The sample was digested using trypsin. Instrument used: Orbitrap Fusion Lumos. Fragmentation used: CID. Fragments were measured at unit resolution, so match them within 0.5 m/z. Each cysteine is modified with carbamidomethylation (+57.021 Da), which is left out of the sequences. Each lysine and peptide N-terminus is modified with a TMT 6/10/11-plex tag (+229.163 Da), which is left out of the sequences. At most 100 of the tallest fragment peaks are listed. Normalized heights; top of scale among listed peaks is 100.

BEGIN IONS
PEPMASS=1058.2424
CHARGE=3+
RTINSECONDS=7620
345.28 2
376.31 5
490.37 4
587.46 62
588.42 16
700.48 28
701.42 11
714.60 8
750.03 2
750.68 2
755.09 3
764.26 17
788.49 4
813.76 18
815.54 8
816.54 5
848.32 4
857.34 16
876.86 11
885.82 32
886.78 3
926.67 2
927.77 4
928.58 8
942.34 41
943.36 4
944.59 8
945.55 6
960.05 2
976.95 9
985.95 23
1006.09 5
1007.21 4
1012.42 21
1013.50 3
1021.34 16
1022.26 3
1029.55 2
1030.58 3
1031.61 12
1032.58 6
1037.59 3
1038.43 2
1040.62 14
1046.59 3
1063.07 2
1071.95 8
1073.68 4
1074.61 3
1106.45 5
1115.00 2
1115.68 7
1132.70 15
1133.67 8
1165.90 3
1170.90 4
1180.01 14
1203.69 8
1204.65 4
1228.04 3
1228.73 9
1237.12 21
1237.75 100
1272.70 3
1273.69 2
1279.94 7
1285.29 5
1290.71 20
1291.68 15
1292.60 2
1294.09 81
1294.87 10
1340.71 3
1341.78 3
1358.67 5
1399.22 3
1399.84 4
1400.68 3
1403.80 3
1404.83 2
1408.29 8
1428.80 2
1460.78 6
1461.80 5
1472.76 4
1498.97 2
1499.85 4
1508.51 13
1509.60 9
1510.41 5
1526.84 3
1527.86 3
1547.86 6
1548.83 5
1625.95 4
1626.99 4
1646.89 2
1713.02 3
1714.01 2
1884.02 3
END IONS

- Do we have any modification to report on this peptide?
  None.

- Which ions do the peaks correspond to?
  - 376.31: y1 +K
- 490.37: y2 +N
- 587.46: y3 +P
- 700.48: y4 +I
- 815.54: y5 +D
- 944.59: y6 +E
- 1031.61: y7 +S
- 1132.70: y8 +T
- 1203.69: y9 +A
- 1290.71: y10 +S
- 1403.80: y11 +I
- 1460.78: y12 +G
- 1547.86: y13 +S
- 1646.89: y14 +V
- 788.49: b5
- 1073.68: b8 +PST
- 1340.71: b11 +PGL
- 714.60: b12^2+ +S
- 1526.84: b13 +V
- 764.26: b13^2+
- 1625.95: b14 +V
- 813.76: b14^2+
- 1713.02: b15 +S
- 857.34: b15^2+
- 885.82: b16^2+ +G
- 942.34: b17^2+ +I
- 985.95: b18^2+ +S
- 1021.34: b19^2+ +A
- 1180.01: b22^2+ +TSE
- 1237.12: b23^2+ +D
- 1294.09: b24^2+ +I
- 1272.70: y10-H2O
- 876.86: y24^3+ or b16-H2O^2+
- 976.95: b18-H2O^2+ or b18-NH3^2+
- 1012.42: b19-H2O^2+ or b19-NH3^2+
- 588.42: y3 isotope
- 701.42: y4 isotope
- 816.54: y5 isotope
- 945.55: y6 isotope
- 1032.58: y7 isotope
- 1074.61: b8 isotope
- 1133.67: y8 isotope
- 1204.65: y9 isotope
- 1291.68: y10 isotope
- 1341.78: b11 isotope
- 1404.83: y11 isotope
- 1461.80: y12 isotope
- 1527.86: b13 isotope
- 1548.83: y13 isotope
- 1626.99: b14 isotope
- 1714.01: b15 isotope

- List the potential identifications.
  EVSSRPSTPGLSVVSGISATSEDIPNK - 0.99

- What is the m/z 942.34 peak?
  It is b17^2+ at m/z 942.34: the first 17 residues (EVSSRPSTPGLSVVSGI), charge 2+.

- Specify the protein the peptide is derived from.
  GTPase-activating protein and VPS9 domain-containing protein 1 (GAPVD1, Q14C86), residues 755 to 781.

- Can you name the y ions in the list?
  y1, y2, y3, y4, y5, y6, y7, y8, y9, y10, y11, y12, y13 and y14.

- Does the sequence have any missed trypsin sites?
  None.